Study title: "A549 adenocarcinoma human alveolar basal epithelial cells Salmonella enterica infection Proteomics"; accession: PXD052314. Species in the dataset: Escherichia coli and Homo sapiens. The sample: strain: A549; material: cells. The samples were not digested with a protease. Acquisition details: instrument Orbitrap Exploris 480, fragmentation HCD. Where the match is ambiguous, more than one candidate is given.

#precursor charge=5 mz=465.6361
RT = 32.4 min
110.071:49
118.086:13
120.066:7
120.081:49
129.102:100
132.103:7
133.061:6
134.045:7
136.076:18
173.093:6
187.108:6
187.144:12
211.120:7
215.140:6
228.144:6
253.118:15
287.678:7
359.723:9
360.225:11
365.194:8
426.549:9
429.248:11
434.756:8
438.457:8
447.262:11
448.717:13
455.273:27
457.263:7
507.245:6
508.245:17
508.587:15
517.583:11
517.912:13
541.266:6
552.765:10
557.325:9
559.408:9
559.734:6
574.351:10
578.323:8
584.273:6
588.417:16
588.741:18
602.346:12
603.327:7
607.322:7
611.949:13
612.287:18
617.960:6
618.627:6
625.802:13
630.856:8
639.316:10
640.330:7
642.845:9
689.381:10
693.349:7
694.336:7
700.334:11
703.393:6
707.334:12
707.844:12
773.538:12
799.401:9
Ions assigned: 110.071 (imm. H), 118.086 (y1), 120.081 (imm. F), 136.076 (imm. Y), 211.120 (b2-NH3), 228.144 (b2), 287.678 (y5^2), 360.225 (y3), 455.273 (b4), 517.583 (b13^3), 541.266 (b14^3), 552.765 (b10-NH3^2), 557.325 (y5-NH3), 574.351 (y5), 584.273 (b15^3), 602.346 (b5), 617.960 (b16^3), 625.802 (b11^2), 689.381 (b6), 703.393 (y6), 707.334 (b12^2)
Best candidate: ARLNFSHGTHEYHAETIKNV
Conf.: very strong
Alternative assignments: none
Calculated mass: 2323.1458 Da; Explained intensity: 37%; Cleavages seen: 12 of 19; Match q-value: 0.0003; Source protein: Pyruvate kinase PKM (PKM, P14618); Protein positions: 72-91; Organism: Homo sapiens